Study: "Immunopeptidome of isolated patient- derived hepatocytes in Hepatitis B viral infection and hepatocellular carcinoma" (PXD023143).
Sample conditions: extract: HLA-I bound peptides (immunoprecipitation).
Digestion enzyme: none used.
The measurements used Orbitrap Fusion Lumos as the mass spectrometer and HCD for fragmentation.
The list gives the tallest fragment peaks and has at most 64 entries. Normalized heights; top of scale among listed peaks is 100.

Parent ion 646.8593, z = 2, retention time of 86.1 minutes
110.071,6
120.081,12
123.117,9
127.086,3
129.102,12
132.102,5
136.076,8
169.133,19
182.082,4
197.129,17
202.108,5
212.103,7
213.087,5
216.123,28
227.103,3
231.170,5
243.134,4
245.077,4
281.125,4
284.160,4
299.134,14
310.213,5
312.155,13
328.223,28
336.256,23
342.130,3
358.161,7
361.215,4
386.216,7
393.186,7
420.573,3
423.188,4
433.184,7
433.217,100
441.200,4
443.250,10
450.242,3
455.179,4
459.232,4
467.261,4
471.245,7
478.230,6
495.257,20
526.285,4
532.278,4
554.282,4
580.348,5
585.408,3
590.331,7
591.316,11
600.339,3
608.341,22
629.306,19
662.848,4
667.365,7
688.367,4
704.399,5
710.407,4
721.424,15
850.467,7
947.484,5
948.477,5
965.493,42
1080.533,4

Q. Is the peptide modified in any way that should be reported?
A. None to report.

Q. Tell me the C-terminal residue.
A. It is leucine or isoleucine (L/I).

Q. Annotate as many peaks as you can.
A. 132.102 y1; 212.103 b2; 231.170 y2; 281.125 b3-18; 284.160 internal SPV; 299.134 b3; 310.213 y3-18; 312.155 internal DPV; 328.223 y3; 342.130 internal EDP; 358.161 internal LED; 441.200 internal EDPV; 443.250 y4; 467.261 a5; 471.245 internal LLED; 478.230 b5-17; 495.257 b5; 554.282 y5-18; 580.348 a6; 590.331 b6-18; 591.316 b6-17; 608.341 b6; 667.365 y6-18; 704.399 b7-17; 721.424 b7; 850.467 b8; 947.484 b9-18; 965.493 b9

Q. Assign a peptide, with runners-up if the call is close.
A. PNSPVLLEDPVL, probability 0.99

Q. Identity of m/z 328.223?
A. The annotation at m/z 328.223 is y3, which stands for the last 3 residues (PVL), charge 1+.

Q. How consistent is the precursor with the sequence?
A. Calculated m/z 646.8585 implies an error of +1.3 ppm.

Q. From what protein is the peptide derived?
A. Aldo-keto reductase family 1 member C1 (AKR1C1, Q04828), residues 230 to 241; number of other genes with the same peptide: 3.